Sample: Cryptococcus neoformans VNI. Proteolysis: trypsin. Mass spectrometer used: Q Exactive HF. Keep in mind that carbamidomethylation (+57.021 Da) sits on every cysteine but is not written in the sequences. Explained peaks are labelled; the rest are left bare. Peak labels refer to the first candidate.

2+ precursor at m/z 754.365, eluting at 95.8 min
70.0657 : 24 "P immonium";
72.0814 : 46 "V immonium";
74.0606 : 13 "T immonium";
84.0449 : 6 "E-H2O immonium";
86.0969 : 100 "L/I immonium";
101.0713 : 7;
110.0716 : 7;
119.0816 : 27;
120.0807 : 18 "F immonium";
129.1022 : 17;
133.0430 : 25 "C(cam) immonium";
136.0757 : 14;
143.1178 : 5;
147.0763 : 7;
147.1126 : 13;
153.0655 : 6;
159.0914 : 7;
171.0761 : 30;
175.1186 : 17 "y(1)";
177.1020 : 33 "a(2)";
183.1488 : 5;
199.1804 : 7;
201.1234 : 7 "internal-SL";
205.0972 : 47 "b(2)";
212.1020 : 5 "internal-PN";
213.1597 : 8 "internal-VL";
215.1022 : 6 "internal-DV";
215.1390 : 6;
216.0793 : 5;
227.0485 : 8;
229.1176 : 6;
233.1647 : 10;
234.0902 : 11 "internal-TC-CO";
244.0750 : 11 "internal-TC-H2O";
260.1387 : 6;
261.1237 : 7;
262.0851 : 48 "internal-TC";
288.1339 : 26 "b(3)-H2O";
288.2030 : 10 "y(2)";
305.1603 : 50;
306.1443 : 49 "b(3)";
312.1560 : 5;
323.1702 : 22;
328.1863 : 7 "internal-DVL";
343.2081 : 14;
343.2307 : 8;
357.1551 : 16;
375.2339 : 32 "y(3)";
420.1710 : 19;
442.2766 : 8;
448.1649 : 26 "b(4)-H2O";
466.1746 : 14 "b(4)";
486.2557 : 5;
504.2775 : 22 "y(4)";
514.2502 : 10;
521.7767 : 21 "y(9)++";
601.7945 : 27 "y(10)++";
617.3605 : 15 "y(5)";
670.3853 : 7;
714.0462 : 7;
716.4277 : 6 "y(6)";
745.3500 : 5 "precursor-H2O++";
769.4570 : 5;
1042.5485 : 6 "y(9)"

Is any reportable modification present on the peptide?
Modifications to report: none.

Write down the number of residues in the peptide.
13 residues long.

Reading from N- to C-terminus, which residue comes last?
R = arginine.

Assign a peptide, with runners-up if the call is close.
GFTCPNDVLESLR
Chance of being right: 99%
Lower-ranked matches: n/a

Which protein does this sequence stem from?
Capsular associated protein (CNAG_00600, J9VM07), residues 272 to 284.

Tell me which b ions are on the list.
b2, b3 and b4.

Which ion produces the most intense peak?
The ion observed at m/z 86.0969 is L/I immonium. It represents the immonium ion of leucine or isoleucine.

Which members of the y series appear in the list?
y1, y2, y3, y4, y5, y6, y9 and y10.